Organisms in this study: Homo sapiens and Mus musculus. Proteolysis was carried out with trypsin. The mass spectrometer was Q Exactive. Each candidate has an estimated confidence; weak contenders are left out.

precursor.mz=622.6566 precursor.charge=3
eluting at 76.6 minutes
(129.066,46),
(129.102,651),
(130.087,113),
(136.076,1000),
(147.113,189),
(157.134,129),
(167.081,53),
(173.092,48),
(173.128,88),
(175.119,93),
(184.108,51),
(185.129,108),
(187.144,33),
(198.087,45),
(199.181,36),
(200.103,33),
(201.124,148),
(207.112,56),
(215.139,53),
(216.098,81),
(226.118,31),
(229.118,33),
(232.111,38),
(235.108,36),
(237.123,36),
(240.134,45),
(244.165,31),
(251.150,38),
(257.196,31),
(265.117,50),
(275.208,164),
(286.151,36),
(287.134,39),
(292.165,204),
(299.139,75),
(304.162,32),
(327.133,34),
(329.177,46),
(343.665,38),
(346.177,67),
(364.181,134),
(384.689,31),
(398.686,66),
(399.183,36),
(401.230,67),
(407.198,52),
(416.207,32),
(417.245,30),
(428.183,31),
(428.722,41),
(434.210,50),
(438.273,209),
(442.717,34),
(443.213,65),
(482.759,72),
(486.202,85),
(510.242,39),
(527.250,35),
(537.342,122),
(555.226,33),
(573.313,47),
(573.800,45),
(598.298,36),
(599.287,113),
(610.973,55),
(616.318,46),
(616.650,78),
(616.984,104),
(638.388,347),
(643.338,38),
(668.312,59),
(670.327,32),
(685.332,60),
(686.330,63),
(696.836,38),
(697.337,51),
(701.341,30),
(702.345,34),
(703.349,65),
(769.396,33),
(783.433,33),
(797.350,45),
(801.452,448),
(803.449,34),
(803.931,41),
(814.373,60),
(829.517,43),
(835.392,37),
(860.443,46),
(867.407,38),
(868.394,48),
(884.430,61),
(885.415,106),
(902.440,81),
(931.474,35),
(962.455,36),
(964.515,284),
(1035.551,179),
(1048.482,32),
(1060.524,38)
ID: QMKDISQAYYTVYKK - 0.99
Modifications: none | Calculated mass: 1864.9393 Da | Precursor mass error: +4.6 ppm | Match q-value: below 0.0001 | Observed mass: 1864.948 Da
Matched peaks: [(136.076, "imm(Y)"), (129.102, "y1-H2O"), (801.452, "y6"), (638.388, "y5"), (964.515, "y7"), (438.273, "y3"), (292.165, "internal YK"), (147.113, "y1"), (1035.551, "y8"), (275.208, "y2"), (201.124, "internal IS"), (537.342, "y4"), (599.287, "b5-NH3"), (130.087, "y1-NH3"), (885.415, "b8-NH3"), (616.984, "parent-NH3^3"), (173.128, "internal IS-CO"), (486.202, "b4-NH3"), (216.098, "internal SQ"), (902.440, "b8"), (616.650, "parent-H2O^3"), (299.139, "internal YY-CO"), (482.759, "y7^2"), (401.230, "y6^2"), (703.349, "b6"), (443.213, "b8-NH3^2"), (884.430, "b8-H2O"), (685.332, "b6-H2O"), (814.373, "b7-NH3"), (207.112, "internal AY-CO"), (407.198, "b7-H2O^2"), (265.117, "internal YT"), (616.318, "b5"), (860.443, "y14-H2O^2"), (573.800, "y9-NH3^2"), (198.087, "internal SQ-H2O"), (803.931, "y13^2"), (287.134, "internal SQA"), (343.665, "b6-NH3^2"), (232.111, "a2"), (235.108, "internal AY"), (598.298, "b5-H2O"), (237.123, "internal YT-CO"), (527.250, "internal YYTV"), (442.717, "b8-H2O^2"), (327.133, "internal YY"), (200.103, "internal QA"), (783.433, "y6-H2O"), (229.118, "internal DI"), (1048.482, "b9-NH3"), (416.207, "b7^2"), (257.196, "y2-H2O"), (428.183, "internal YYT")]